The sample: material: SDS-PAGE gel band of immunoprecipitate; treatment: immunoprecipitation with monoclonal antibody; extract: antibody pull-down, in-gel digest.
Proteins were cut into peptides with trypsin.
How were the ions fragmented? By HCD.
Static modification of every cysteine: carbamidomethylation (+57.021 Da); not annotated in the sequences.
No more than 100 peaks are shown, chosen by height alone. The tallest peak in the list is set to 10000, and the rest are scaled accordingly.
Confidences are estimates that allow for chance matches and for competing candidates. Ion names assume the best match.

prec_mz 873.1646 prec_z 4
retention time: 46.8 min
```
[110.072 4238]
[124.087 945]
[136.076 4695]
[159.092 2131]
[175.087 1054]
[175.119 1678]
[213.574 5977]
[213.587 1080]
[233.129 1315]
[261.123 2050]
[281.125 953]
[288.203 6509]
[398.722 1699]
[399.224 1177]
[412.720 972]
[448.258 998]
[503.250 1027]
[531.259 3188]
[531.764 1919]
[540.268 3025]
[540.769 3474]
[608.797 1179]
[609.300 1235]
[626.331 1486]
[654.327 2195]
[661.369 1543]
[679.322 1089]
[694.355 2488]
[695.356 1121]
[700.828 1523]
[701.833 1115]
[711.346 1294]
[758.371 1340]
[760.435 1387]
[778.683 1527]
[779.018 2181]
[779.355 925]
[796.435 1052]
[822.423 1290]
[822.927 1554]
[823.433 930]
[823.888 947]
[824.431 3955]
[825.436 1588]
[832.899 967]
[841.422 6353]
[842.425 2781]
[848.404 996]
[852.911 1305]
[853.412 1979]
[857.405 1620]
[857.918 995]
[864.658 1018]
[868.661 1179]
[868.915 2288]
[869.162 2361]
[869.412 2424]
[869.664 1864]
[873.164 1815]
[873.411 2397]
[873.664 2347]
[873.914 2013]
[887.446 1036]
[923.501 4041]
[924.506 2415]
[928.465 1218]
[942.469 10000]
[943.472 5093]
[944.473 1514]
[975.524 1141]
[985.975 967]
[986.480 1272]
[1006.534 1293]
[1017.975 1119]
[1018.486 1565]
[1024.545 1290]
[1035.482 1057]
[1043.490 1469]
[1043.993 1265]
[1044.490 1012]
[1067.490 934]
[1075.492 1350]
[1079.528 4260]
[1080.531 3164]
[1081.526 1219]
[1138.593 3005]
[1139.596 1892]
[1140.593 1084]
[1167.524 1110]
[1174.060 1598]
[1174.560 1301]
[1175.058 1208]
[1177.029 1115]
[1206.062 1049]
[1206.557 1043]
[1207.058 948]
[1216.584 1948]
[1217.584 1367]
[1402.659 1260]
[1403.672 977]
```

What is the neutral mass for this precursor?
Subtract 1.00728 from the m/z and multiply the result by 4: 3488.629 Da.

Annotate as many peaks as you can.
| m/z | ion |
|---|---|
| 110.072 | imm. H |
| 136.076 | imm. Y |
| 159.092 | imm. W |
| 175.119 | y1 |
| 288.203 | y2 |
| 531.259 | y8-H2O^2 |
| 531.764 | y8-H2O^2 M+1 |
| 540.268 | y8^2 |
| 540.769 | y8^2 M+1 |
| 608.797 | y9^2 |
| 609.300 | y9^2 M+1 |
| 694.355 | y5 |
| 695.356 | y5 M+1 |
| 822.423 | y12^2 |
| 822.927 | y12^2 M+1 |
| 823.433 | y12^2 M+2 |
| 841.422 | y6 |
| 842.425 | y6 M+1 |
| 868.661 | precursor-H2O^4 |
| 868.915 | precursor-NH3^4 |
| 869.162 | precursor-NH3^4 M+1 |
| 869.412 | precursor-NH3^4 M+2 |
| 869.664 | precursor-NH3^4 M+3 |
| 873.164 | precursor^4 |
| 873.411 | precursor^4 M+1 |
| 873.664 | precursor^4 M+2 |
| 873.914 | precursor^4 M+3 |
| 942.469 | y7 |
| 943.472 | y7 M+1 |
| 944.473 | y7 M+2 |
| 985.975 | y15-CH4SO^2 |
| 986.480 | y15-CH4SO^2 M+1 |
| 1017.975 | y15^2 |
| 1035.482 | b17-H2O^2 |
| 1043.490 | y16-CH4SO^2 |
| 1043.993 | y16-CH4SO^2 M+1 |
| 1044.490 | y16-CH4SO^2 M+2 |
| 1075.492 | y16^2 |
| 1079.528 | y8 |
| 1080.531 | y8 M+1 |
| 1081.526 | y8 M+2 |
| 1206.062 | b19^2 |
| 1206.557 | b19^2 M+1 |
| 1207.058 | b19^2 M+2 |
| 1216.584 | y9 |
| 1217.584 | y9 M+1 |
| 1402.659 | y10 |
| 1403.672 | y10 M+1 |

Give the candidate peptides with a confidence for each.
YLIEHGIVDNWDDM(ox)EKIWHHTFYNELR
Confidence: very high, 99%
Competing matches: none in contention

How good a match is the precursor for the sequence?
From the calculated m/z, 873.1635, an error of +1.3 ppm follows.

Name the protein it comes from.
Actin-1 (ZEAMMB73_Zm00001d019396, A0A1R3QGB5, Zea mays), residues 55 to 81.

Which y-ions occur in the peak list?
y1, y2, y5, y6, y7, y8, y9, y10, y12, y15 and y16.